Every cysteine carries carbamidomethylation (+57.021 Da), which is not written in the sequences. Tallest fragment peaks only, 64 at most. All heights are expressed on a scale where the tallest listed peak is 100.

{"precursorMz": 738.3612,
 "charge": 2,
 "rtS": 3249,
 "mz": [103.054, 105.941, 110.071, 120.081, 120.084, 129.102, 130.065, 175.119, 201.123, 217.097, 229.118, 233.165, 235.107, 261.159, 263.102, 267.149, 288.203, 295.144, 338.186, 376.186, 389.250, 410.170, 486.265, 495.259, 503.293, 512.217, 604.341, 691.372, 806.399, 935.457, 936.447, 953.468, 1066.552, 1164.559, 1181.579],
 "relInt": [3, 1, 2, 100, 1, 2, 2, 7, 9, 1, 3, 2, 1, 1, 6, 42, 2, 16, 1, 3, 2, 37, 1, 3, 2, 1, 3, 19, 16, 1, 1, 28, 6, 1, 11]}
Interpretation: FFDIFDSTNTLR
Confidence: 99%
PTMs: none; Monoisotopic mass: 1474.7092 Da; Precursor error: -0.9 ppm; Share of listed intensity explained: 95%; Backbone bonds with an ion: 10 of 11; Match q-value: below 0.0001; Source protein: oligopeptidase A (prlC, B6EP81); Residues: 393-404; Organism: Aliivibrio salmonicida; Precursor neutral mass: 1474.708 Da; Residues whose order the peaks leave open: none
Annotated peaks: y1 at 175.119, y2 at 288.203, y3 at 389.250, y4 at 503.293, y5 at 604.341, y6 at 691.372, y7 at 806.399, y8 at 953.468, y9 at 1066.552, y10 at 1181.579, b2 at 295.144, b3 at 410.170, y4-NH3 at 486.265, y8-H2O at 935.457, y8-NH3 at 936.447, y10-NH3 at 1164.559, a2 at 267.149, internal DI-CO at 201.123, internal DI at 229.118, internal IF-CO at 233.165, internal FD-CO at 235.107, internal IF at 261.159, internal FD at 263.102, internal FDI at 376.186, immonium F at 120.081

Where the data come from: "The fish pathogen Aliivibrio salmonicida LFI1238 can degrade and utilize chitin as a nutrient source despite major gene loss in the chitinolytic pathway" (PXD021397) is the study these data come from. In terms of species, the sample is from Aliivibrio salmonicida LFI1238. Recorded for this sample: strain: LFI1238; medium: minimal medium with 1% beta-chitin as sole carbon source; time: mid-exponential phase. Proteolysis: trypsin. Fragmentation: HCD; instrument: Q Exactive.